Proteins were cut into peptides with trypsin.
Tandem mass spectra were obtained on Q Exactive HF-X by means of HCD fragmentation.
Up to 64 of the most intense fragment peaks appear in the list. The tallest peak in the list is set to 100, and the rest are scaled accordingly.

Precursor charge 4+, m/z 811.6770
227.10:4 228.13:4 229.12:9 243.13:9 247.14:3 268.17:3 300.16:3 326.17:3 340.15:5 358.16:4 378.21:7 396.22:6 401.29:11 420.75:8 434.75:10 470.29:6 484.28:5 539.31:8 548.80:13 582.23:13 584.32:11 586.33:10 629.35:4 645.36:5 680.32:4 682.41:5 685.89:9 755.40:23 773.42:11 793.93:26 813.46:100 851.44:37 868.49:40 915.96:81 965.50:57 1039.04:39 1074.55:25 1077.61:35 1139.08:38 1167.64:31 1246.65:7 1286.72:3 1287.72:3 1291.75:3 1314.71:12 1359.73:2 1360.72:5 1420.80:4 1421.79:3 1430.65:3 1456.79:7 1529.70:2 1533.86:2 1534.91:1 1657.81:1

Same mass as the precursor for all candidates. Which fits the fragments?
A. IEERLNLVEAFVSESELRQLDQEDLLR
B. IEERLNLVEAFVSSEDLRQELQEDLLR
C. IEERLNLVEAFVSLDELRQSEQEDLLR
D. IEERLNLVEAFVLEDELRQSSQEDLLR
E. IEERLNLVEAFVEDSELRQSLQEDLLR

It is E, IEERLNLVEAFVEDSELRQSLQEDLLR. b and y ions matched: 18 for A, 18 for B, 18 for C, 18 for D and 22 for E.

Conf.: 99%
Peak assignments:
401.29  y_3
645.36  y_5
773.42  y_6
629.35  y_10^2
685.89  y_11^2
793.93  y_13^2
851.44  y_14^2
915.96  y_15^2
965.50  y_16^2
1039.04  y_17^2
1074.55  y_18^2
1139.08  y_19^2
243.13  b_2
755.40  b_6
378.21  b_6^2
868.49  b_7
434.75  b_7^2
484.28  b_8^2
548.80  b_9^2
1167.64  b_10
584.32  b_10^2
1314.71  b_11
1286.72  a_11
228.13  internal LN
229.12  internal VE
247.14  internal FV
300.16  internal VEA
340.15  internal EDL-H2O
358.16  internal EDL
1287.72  a_11 iso1